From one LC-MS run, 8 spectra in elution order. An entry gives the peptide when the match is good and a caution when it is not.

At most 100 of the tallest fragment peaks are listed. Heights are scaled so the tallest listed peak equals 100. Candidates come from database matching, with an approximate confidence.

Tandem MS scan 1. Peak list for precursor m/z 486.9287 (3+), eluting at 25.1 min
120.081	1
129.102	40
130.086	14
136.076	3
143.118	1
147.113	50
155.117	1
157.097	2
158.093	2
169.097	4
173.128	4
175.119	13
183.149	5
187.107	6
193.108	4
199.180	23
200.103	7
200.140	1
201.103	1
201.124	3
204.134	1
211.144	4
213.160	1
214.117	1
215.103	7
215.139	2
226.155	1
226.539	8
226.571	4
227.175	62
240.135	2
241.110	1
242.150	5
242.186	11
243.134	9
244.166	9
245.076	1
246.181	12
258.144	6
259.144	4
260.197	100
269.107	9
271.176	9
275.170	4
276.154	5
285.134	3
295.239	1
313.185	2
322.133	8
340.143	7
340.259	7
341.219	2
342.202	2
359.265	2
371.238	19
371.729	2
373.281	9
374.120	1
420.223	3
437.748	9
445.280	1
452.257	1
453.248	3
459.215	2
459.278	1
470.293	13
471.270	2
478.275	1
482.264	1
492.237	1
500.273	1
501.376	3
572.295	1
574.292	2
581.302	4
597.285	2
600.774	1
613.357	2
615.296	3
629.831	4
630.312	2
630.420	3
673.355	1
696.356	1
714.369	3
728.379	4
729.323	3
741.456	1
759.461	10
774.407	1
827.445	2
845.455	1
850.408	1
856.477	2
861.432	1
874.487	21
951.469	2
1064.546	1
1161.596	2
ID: LSPPLTTEKSEEK, 99%
Protein match: Probable tRNA sulfurtransferase (thiI, H9UAT2); Residues: 207-219; Neutral mass: 1457.764 Da
Peak assignments:
  129.102 y1-H2O
  130.086 y1-NH3
  147.113 y1
  173.128 a2
  201.124 b2
  258.144 y2-H2O
  276.154 y2
  420.223 y11³⁺
  492.237 y4
  572.295 y10-H2O²⁺
  581.302 y10²⁺
  629.831 y11²⁺
  673.355 y12²⁺
  850.408 y7
  951.469 y8
  1064.546 y9
  1161.596 y10

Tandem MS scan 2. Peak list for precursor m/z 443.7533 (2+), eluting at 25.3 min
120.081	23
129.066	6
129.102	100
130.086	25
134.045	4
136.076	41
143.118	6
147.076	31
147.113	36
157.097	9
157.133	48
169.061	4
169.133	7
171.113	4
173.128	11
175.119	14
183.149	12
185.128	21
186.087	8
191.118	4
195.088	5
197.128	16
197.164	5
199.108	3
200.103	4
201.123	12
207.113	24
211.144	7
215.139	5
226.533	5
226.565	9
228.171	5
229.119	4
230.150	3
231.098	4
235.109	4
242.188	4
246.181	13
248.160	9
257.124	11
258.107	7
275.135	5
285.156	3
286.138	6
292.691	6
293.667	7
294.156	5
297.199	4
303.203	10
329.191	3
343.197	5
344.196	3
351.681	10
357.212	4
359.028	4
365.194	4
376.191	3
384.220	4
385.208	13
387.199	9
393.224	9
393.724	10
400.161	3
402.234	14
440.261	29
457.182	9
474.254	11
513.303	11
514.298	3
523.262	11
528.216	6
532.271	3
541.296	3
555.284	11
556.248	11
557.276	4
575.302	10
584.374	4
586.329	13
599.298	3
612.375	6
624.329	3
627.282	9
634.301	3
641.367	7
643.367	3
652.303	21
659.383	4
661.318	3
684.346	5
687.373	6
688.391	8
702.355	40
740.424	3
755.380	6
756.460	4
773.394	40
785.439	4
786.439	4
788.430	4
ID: VKDLGVQGA, 50% or anything else, 50%
Neutral mass: 885.492 Da
Peak assignments:
  129.066 y2-H2O
  147.076 y2
  211.144 b2-NH3
  228.171 b2
  257.124 y3-H2O
  258.107 y3-NH3
  275.135 y3
  343.197 b3
  513.303 b5
  584.374 a6
  612.375 b6
  740.424 b7

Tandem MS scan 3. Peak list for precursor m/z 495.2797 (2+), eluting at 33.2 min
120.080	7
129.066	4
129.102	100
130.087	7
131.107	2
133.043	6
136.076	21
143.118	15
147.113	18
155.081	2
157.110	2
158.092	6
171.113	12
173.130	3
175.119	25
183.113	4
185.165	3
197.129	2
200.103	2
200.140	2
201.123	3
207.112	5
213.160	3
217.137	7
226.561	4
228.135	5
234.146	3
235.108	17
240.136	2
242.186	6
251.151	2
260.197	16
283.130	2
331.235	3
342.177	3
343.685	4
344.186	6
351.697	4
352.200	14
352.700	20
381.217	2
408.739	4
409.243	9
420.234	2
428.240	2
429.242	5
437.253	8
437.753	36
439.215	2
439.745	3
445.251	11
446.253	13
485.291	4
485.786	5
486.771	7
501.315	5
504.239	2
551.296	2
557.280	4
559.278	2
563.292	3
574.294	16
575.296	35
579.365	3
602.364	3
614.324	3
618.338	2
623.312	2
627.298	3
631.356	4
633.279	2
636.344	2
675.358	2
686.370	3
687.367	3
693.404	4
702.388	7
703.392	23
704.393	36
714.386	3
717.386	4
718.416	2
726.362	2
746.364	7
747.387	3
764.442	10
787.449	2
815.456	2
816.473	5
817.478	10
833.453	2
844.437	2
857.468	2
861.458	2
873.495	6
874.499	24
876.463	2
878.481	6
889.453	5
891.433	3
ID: RDFLVPSR, 65% or anything else, 35%
Neutral mass: 988.545 Da
Peak assignments:
  120.080 Imm-F
  157.110 y1-H2O
  158.092 y1-NH3
  175.119 y1
  342.177 y3-NH3
  486.771 precursor-NH3²⁺
  614.324 b5-NH3
  631.356 b5
  833.453 y7

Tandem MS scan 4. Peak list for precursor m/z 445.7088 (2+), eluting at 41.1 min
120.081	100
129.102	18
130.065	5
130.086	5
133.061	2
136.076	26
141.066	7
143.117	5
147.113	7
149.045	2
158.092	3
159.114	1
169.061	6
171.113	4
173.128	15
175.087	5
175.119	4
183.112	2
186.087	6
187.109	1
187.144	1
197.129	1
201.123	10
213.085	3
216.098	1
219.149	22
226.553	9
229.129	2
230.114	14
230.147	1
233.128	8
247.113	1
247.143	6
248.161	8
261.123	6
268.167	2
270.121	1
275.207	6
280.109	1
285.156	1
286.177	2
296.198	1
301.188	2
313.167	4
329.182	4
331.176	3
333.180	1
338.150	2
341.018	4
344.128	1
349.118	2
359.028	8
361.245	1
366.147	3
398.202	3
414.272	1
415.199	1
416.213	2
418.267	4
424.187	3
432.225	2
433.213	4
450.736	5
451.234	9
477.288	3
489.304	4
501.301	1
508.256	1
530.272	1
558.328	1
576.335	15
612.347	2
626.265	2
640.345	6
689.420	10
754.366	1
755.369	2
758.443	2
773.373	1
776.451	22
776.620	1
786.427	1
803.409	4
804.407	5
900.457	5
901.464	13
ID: VSVM[Oxidation]PMPN, 80% or anything else, 20%
Neutral mass: 889.403 Da
Peak assignments:
  133.061 y1
  159.114 a2
  187.109 b2
  213.085 y2-NH3
  230.114 y2
  268.167 b3-H2O
  286.177 b3
  344.128 y3-NH3
  415.199 b4-H2O
  433.213 b4
  530.272 b5

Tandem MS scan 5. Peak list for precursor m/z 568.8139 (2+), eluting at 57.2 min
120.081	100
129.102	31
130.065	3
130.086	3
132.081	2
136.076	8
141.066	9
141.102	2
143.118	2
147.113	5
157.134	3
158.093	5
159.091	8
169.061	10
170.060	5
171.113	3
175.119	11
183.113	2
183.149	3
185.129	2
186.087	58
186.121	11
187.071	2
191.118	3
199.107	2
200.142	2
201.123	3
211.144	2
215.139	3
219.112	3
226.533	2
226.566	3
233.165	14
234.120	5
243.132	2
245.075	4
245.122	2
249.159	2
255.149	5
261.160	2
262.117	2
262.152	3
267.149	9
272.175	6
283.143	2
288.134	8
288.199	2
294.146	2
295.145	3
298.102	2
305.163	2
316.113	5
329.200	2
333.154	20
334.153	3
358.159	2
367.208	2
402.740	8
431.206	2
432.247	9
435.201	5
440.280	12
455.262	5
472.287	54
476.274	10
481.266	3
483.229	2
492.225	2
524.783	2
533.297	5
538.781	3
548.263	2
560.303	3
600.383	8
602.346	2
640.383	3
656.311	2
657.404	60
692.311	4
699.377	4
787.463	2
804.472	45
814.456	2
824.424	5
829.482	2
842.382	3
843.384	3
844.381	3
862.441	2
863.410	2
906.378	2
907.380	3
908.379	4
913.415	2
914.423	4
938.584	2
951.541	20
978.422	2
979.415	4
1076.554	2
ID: ANFFGKPISR, 99%
Protein match: Reverse gyrase (rgy, H9UDK4); Residues: 616-625; Neutral mass: 1135.613 Da
Peak assignments:
  120.081 Imm-F
  158.093 a2
  169.061 b2-NH3
  175.119 y1
  183.113 int. IS-H2O
  183.149 int. PI-CO
  186.087 b2
  201.123 int. IS
  211.144 int. PI
  245.122 y2-NH3
  262.117 int. NF
  262.152 y2
  267.149 int. FF-CO
  295.145 int. FF
  305.163 a3
  333.154 b3
  402.740 y7²⁺
  455.262 y4-NH3
  472.287 y4
  476.274 y8²⁺
  524.783 y9-NH3²⁺
  533.297 y9²⁺
  560.303 precursor-NH3²⁺
  600.383 y5
  640.383 y6-NH3
  657.404 y6
  804.472 y7
  951.541 y8

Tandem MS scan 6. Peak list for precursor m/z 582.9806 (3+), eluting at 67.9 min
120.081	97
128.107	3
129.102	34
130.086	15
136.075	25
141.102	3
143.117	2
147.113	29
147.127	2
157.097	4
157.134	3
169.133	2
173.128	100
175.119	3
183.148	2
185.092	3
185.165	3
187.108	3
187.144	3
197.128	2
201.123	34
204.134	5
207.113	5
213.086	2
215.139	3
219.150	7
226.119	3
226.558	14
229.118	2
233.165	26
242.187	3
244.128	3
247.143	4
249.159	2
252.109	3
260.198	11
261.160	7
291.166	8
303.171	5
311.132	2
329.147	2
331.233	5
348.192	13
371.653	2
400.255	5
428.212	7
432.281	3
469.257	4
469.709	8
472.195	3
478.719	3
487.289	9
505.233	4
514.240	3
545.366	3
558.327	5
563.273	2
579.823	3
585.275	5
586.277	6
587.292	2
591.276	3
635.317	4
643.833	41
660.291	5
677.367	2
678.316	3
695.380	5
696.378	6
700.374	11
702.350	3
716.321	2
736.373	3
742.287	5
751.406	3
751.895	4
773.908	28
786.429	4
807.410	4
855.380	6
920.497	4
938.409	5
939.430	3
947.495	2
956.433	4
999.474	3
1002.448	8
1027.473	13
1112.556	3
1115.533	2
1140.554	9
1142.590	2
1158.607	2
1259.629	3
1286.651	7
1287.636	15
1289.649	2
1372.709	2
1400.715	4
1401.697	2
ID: SLFIPERDEDLTAIK, 99%
Protein match: 6-phosphofructokinase (Ferpe_1765, H9UE75); Residues: 71-85; Neutral mass: 1745.920 Da
Peak assignments:
  120.081 Imm-F
  129.102 y1-H2O
  130.086 y1-NH3
  147.113 y1
  173.128 a2
  187.144 int. LT-CO
  197.128 int. LT-H2O
  201.123 b2
  215.139 int. LT
  229.118 int. DL
  233.165 int. LF-CO
  242.187 y2-H2O
  260.198 y2
  261.160 int. LF
  331.233 y3
  348.192 b3
  432.281 y4
  545.366 y5
  558.327 b5
  635.317 y11-NH3²⁺
  643.833 y11²⁺
  700.374 y12²⁺
  773.908 y13²⁺
  1286.651 y11

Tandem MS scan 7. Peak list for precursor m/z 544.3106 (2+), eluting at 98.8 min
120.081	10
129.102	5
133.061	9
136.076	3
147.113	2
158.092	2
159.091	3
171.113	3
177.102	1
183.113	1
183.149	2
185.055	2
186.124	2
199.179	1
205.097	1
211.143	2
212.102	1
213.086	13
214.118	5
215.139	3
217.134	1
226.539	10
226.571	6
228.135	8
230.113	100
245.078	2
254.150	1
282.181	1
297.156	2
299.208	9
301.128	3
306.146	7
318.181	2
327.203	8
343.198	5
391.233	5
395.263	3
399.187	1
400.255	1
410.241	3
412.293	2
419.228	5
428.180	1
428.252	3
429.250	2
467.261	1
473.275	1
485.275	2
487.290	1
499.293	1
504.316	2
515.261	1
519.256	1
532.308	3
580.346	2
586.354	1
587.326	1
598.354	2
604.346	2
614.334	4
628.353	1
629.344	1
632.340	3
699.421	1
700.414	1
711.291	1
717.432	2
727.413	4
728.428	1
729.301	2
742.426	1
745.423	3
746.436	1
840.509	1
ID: IGGVLTGFLPN, 98%
Protein match: (E)-4-hydroxy-3-methyl-but-2-enyl pyrophosphate reductase (Ferpe_1885, H9UEJ1); Residues: 520-530; Neutral mass: 1086.607 Da
Peak assignments:
  120.081 Imm-F
  133.061 y1
  171.113 b2
  177.102 int. GF-CO
  183.149 int. LP-CO
  205.097 int. GF
  211.143 int. LP
  212.102 y2-H2O
  213.086 y2-NH3
  214.118 int. GGV
  215.139 int. LT
  228.135 b3
  230.113 y2
  299.208 a4
  306.146 int. TGF
  318.181 int. GFL
  327.203 b4
  343.198 y3
  419.228 int. LTGF
  580.346 b7-H2O
  598.354 b7
  717.432 a8
  727.413 b8-H2O
  745.423 b8

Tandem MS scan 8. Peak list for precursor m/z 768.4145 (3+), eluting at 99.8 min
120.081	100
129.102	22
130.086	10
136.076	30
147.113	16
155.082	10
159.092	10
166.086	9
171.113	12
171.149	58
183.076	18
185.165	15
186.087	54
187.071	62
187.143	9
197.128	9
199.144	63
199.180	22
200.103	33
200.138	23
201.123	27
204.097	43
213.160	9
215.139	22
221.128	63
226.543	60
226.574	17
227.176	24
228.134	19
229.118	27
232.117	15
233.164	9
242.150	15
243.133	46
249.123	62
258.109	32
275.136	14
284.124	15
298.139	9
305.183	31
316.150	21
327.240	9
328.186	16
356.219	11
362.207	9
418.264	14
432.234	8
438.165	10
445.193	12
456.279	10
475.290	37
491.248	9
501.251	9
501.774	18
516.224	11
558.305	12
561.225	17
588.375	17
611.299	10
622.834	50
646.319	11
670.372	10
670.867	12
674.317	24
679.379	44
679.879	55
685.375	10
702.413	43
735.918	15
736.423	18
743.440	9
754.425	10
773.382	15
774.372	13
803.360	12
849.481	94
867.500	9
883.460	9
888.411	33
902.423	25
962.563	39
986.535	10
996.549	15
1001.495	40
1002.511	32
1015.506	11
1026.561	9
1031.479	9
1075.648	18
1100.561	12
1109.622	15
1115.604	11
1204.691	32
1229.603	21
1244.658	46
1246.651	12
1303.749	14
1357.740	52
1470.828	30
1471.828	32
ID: TFLEQINRIELIISDLEAQG via the M+1 peak, 99%
Protein match: Valine--tRNA ligase (valS, H9UBI1); Residues: 848-867; Neutral mass: 2302.222 Da (M+1 peak)
Peak assignments:
  120.081 Imm-F
  186.087 y2-H2O
  187.071 y2-NH3
  204.097 y2
  221.128 a2
  249.123 b2
  258.109 y3-NH3
  275.136 y3
  298.139 int. ISD-H2O
  316.150 int. ISD
  356.219 int. IEL
  362.207 b3
  445.193 int. SDLE
  491.248 b4
  501.774 b8²⁺
  558.305 b9²⁺
  622.834 b10²⁺
  670.372 b11-H2O²⁺
  670.867 b11-NH3²⁺
  679.379 b11²⁺
  679.879 b11²⁺ iso1
  685.375 y18³⁺
  735.918 b12²⁺
  736.423 b12²⁺ iso1
  1115.604 b9
  1244.658 b10
  1357.740 b11
  1470.828 b12
  1471.828 b12 iso1

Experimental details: Derived from Fervidobacterium pennivorans DSM 9078. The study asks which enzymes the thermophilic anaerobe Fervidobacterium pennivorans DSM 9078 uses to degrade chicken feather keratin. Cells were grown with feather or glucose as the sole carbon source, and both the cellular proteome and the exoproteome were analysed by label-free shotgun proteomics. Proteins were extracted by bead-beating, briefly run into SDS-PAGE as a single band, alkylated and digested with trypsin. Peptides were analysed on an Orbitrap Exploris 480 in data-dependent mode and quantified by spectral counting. The peptides result from digestion with trypsin. Mass spectrometer: Orbitrap Exploris 480.